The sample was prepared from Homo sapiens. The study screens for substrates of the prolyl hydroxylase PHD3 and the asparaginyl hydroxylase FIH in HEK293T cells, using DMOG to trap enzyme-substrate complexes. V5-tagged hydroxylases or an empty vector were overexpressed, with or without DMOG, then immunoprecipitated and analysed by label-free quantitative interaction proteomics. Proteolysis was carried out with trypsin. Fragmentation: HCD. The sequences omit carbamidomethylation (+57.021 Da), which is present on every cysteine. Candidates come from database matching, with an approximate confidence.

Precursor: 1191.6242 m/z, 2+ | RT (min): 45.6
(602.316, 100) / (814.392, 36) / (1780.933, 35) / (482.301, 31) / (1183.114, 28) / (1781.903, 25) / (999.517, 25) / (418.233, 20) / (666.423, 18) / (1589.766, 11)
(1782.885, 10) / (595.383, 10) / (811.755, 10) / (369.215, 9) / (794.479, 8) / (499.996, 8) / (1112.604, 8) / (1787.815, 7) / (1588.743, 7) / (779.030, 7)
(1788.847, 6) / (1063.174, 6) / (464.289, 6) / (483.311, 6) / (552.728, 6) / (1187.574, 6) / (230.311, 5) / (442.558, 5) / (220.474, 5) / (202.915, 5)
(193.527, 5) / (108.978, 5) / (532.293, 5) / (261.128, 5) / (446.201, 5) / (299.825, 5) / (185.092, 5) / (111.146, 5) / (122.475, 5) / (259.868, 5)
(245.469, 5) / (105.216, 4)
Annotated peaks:
418.233: y_4
602.316: y_6
814.392: y_8
999.517: y_10
1112.604: y_11
1588.743: y_15
185.092: b_2
369.215: b_4
482.301: b_5
595.383: b_6
666.423: b_7
794.479: b_8
1780.933: b_17
464.289: b_5-H2O
1183.114: precursor-NH3^2
Best candidate: SPLALLAQTCSQIGKPDPSPSSK - very strong
Formula: C102H172N28O35S | Calculated mass: 2381.2261 Da | Mass error: +3.3 ppm | Bonds covered: 11 of 22 | Protein: Zinc finger protein 503 (ZNF503, Q96F45) | Position in protein: 111-133 | Species: Homo sapiens